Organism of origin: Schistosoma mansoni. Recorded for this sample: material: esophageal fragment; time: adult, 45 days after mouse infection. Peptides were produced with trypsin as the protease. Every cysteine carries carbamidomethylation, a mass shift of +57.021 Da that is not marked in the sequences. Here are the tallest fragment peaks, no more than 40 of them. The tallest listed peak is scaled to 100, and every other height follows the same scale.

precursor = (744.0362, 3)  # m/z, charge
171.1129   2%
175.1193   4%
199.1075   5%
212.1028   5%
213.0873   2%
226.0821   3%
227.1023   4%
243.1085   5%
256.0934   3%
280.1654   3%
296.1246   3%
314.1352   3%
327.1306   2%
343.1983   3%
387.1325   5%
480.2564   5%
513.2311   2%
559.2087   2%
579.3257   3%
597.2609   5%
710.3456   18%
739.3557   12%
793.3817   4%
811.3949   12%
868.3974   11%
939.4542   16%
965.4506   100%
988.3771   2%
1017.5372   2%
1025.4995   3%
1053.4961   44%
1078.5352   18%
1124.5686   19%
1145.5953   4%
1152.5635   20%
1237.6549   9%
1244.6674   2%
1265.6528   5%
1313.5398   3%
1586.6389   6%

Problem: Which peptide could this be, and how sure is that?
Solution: [-17.0265]-QVDRDLTQNVLPECVAAYR
Confidence: high

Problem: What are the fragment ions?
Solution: y1 at 175.1193, y4 at 480.2564, y5 at 579.3257, y6 at 739.3557, y7 at 868.3974, y8 at 965.4506, y9 at 1078.5352, b5 at 597.2609, b6 at 710.3456, b7 at 811.3949, b8 at 939.4542, b9 at 1053.4961, b10 at 1152.5635, b11 at 1265.6528, b7-H2O at 793.3817, a9 at 1025.4995, a10 at 1124.5686, a11 at 1237.6549, int. VA at 171.1129, int. PE-CO at 199.1075, int. PE at 227.1023, int. QN at 243.1085, int. LTQ at 343.1983, int. PEC at 387.1325

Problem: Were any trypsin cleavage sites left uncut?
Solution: Missed cleavage count: 1; located after R4.

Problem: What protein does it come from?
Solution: Vacuolar ATP synthase subunit e, putative (G4M0F7), residues 138 to 156; number of other genes with the same peptide: 1.

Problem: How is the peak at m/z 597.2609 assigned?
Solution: At m/z 597.2609: b5, corresponding to the first 5 residues (QVDRD), charge 1+.